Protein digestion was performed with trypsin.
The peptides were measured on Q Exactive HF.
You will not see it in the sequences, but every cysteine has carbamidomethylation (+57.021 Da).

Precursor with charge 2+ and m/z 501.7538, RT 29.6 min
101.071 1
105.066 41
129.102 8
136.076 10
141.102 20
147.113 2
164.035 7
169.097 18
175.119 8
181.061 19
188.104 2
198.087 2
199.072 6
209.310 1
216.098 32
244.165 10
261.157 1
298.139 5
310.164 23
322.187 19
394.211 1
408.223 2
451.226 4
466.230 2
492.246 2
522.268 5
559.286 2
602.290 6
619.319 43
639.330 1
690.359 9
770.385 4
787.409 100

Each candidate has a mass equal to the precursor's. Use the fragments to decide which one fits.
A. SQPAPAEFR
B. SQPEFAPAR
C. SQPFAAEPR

(A)

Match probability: 0.99
Peak assignments:
mz,ion
787.409,y7
619.319,y5
216.098,b2
310.164,y5 2+
141.102,int. PA-CO
322.187,y2
169.097,int. PA
690.359,y6
175.119,y1
199.072,b2-NH3
602.290,y5-NH3
522.268,y4
298.139,int. PAE
770.385,y7-NH3
451.226,y3
188.104,a2
466.230,int. PAPAE
198.087,b2-H2O
394.211,y7 2+
101.071,imm Q